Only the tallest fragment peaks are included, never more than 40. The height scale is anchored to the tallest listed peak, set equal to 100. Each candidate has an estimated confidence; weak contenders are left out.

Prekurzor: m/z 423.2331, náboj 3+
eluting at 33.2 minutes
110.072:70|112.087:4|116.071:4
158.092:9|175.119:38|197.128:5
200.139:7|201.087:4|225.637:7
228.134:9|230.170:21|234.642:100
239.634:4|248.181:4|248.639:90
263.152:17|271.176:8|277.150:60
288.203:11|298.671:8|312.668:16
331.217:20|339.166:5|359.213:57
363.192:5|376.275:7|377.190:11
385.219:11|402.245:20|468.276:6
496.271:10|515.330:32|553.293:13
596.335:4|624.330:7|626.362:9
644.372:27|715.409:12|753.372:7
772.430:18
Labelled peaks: 175.119 = y1 +R, 288.203 = y2 +L, 402.245 = y3 +N, 515.330 = y4 +L, 644.372 = y5 +E, 715.409 = y6 +A, 772.430 = y7 +G, 359.213 = b1 +(tmt)-E, 496.271 = b2 +H, 248.639 = b2++, 553.293 = b3 +G, 277.150 = b3++, 624.330 = b4 +A, 312.668 = b4++, 753.372 = b5 +E, 377.190 = b5++, 158.092 = y1-NH3, 271.176 = y2-NH3, 385.219 = y3-NH3, 626.362 = y5-H2O, 239.634 = b2-H2O++, 331.217 = a1, 468.276 = a2, 596.335 = a4, 200.139 = internal-LN-CO, 201.087 = internal-AE, 228.134 = internal-LN, 110.072 = imm H, 112.087 = imm R-NH3, 230.170 = intact tag
Candidates:
1. (tmt)-EHGAELNLR (99%)
Cleavages seen: 8 of 8; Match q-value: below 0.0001; Source protein: Glucose-6-phosphate isomerase (GPI, A0A9L0SXU9); Residues: 107-115; Taxon: Equus caballus; Neutral mass: 1266.677 Da

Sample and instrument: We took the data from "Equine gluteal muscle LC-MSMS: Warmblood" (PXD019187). Organism of origin: Equus caballus. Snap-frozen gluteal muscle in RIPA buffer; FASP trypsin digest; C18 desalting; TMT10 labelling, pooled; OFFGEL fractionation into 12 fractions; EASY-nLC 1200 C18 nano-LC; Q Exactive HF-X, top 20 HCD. Conditions of this sample: strain: Warmblood; material: gluteus medius muscle; mixed groups: myofibrillar myopathy and control horses in one TMT10 set; extract: RIPA buffer protein extract, tryptic peptides. Protein cleavage by trypsin.